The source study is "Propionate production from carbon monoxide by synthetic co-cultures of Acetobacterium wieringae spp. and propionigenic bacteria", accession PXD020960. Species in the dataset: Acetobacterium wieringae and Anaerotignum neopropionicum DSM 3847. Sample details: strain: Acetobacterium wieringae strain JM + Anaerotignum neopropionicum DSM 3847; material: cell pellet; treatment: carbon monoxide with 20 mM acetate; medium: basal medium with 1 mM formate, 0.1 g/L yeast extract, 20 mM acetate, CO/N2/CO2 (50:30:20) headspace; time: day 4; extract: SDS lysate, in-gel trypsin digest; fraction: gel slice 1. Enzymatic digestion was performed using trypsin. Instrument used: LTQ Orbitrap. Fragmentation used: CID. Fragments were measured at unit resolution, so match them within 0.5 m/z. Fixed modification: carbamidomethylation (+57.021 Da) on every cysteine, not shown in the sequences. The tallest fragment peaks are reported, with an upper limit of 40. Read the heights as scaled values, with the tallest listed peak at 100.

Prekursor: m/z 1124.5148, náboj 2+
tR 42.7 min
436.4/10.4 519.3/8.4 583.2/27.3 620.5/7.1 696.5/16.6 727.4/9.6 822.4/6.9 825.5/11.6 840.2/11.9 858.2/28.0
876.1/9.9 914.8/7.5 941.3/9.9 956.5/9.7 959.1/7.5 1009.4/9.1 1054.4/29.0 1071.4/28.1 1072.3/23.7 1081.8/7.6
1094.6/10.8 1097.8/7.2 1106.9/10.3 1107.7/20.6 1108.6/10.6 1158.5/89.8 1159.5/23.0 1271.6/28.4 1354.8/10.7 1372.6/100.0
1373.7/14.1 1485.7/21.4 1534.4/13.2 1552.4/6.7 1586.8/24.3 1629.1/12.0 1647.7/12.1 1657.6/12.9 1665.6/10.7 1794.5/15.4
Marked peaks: 436.4 [y3], 583.2 [y4], 696.5 [y5], 825.5 [y6], 956.5 [y7], 1071.4 [y8], 1158.5 [y9], 1271.6 [y10], 1372.6 [y11], 1485.7 [y12], 1586.8 [y13], 1657.6 [y14], 1009.4 [y18^2], 876.1 [b9], 1552.4 [b15], 1665.6 [b16], 1054.4 [y8-NH3], 858.2 [b9-H2O], 1647.7 [b16-H2O], 1072.3 [y8 13C], 1373.7 [y11 13C]
Top hit: TESDSAATITISDMELFM(+15.99)NR [99%]
PTMs: oxidation on M18 | Mass error: +5.1 ppm | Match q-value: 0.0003 | From protein: Copper amine oxidase-like N-terminal domain-containing protein (CLNEO_01590, A0A136WHZ4) | Organism: Anaerotignum neopropionicum